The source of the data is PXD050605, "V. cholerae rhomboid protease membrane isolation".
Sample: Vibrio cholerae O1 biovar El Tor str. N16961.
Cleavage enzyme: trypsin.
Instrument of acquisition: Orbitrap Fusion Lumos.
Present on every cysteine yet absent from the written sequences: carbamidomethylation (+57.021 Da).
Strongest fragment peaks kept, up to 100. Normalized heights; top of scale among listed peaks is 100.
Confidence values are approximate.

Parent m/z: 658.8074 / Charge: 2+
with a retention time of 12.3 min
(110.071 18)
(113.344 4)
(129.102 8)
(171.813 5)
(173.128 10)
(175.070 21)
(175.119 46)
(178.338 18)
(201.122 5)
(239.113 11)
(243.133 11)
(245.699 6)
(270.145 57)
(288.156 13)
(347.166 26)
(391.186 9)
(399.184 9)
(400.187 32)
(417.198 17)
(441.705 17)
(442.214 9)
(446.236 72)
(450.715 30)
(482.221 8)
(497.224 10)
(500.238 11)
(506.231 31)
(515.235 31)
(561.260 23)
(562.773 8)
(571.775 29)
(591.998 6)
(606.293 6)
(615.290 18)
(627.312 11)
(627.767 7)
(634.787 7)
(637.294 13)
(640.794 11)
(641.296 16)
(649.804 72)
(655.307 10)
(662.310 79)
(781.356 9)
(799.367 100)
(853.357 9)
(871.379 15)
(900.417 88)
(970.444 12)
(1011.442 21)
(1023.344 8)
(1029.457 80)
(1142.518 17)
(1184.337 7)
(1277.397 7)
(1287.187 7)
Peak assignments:
175.119	y1 +R
347.166	y3 +GD
446.236	y4 +V
561.260	y5 +D
662.310	y6 +T
799.367	y7 +H
400.187	y7^2
900.417	y8 +T
450.715	y8^2
1029.457	y9 +E
515.235	y9^2
571.775	y10^2 +I
615.290	y11^2 +S
175.070	b2 +SS
288.156	b3 +I
417.198	b4 +E
655.307	b6 +TH
871.379	b8 +TD
970.444	b9 +V
781.356	y7-18
391.186	y7-18^2
441.705	y8-18^2
1011.442	y9-18
506.231	y9-18^2
562.773	y10-18^2
606.293	y11-18^2
270.145	b3-18
399.184	b4-18
500.238	b5-18
637.294	b6-18
853.357	b8-18
627.312	a6
649.804	p-18^2
173.128	internal SI-28
201.122	internal SI
239.113	internal TH
243.133	internal IE
110.071	H immonium
Candidate: SSIETHTDVGDR
Match probability: 99%
Not ruled out: n/a
PTMs: none
Chemical formula: C52H85N17O23
Calculated mass: 1315.6004 Da
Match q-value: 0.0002
Source protein: Uncharacterized protein (VC_1492, Q9KRZ1)
Residues: 1102-1113
Organism: Vibrio cholerae
Precursor neutral mass: 1315.600 Da
Residues whose order the peaks leave open: G10-D11